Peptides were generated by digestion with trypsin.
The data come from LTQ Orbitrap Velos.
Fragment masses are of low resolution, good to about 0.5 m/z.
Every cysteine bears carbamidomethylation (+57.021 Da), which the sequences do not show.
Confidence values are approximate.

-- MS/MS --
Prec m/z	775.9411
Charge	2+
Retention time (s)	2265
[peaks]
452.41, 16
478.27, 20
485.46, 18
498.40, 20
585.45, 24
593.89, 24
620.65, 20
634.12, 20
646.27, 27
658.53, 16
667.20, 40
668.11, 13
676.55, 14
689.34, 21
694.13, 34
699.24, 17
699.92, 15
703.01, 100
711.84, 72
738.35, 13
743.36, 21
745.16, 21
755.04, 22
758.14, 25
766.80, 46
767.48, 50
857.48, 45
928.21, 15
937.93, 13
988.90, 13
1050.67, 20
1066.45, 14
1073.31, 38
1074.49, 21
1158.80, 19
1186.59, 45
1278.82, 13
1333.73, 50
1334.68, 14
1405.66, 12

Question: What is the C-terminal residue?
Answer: K, that is, lysine.

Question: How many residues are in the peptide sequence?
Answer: Peptide length = 13 residues.

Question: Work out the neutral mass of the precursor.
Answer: The expression (m/z − 1.00728) × 2 evaluates to 1549.868 Da.

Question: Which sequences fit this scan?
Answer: KLSRPFQSEIFAK
How sure: 0.99

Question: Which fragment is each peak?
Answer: 478.27 (y4); 1066.45 (y9); 711.84 (y12^2); 857.48 (b7); 1186.59 (b10); 593.89 (b10^2); 1333.73 (b11); 646.27 (y11-18^2); 1405.66 (y12-17); 485.46 (y8^2 or b4); 703.01 (b12^2 or y12-18^2); 766.80 (p-18^2); 1334.68 (b11+i)

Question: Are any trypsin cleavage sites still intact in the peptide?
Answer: 1 missed, following K1.

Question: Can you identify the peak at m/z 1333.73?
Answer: The ion b11 accounts for m/z 1333.73: the first 11 residues (KLSRPFQSEIF), charge 1+.

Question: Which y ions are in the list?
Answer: y4, y9 and y12.